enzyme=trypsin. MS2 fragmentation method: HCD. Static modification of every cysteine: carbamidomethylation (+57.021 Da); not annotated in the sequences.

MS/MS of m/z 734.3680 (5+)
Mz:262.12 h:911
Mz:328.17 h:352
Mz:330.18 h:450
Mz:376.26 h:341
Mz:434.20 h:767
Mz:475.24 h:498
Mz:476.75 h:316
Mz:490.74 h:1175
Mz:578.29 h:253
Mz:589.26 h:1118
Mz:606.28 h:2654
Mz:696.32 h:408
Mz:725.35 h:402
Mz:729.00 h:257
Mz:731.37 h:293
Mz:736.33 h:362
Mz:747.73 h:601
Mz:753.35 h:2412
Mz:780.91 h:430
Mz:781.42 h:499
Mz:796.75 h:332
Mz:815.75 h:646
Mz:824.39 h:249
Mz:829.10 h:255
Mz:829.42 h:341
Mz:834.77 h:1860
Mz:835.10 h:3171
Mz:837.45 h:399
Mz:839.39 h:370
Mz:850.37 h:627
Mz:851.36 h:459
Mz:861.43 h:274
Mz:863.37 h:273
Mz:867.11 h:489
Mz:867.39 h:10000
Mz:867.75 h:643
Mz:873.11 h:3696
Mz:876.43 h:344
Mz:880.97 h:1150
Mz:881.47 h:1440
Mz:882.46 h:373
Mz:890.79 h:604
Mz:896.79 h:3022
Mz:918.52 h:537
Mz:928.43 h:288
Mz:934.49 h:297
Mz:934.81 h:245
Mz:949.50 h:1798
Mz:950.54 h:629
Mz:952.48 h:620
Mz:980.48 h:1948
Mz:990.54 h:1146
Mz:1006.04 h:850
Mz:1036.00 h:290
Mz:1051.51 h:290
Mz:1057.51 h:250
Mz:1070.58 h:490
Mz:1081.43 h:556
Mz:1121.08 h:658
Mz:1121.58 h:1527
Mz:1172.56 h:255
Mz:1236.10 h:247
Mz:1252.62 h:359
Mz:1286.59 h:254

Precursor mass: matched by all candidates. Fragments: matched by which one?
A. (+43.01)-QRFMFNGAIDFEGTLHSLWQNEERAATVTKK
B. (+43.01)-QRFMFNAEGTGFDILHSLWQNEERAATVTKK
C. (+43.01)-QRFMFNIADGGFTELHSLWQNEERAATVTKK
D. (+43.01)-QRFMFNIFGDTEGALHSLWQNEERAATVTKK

C fits best.

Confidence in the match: 0.99
Fragment assignments:
376.26,y3
780.91,y13^2
837.45,y14^2
880.97,y15^2
949.50,y16^2
1006.04,y17^2
1121.08,y19^2
747.73,y19^3
796.75,y20^3
815.75,y21^3
834.77,y22^3
873.11,y23^3
896.79,y24^3
934.49,y25^3
328.17,b2
475.24,b3
606.28,b4
753.35,b5
867.39,b6
434.20,b6^2
980.48,b7
490.74,b7^2
1051.51,b8
589.26,b4-NH3
736.33,b5-NH3
850.37,b6-NH3
578.29,a4
839.39,a6
952.48,a7
262.12,int. FN
781.42,y13^2 13C
835.10,y22^3 13C
881.47,y15^2 13C
1121.58,y19^2 13C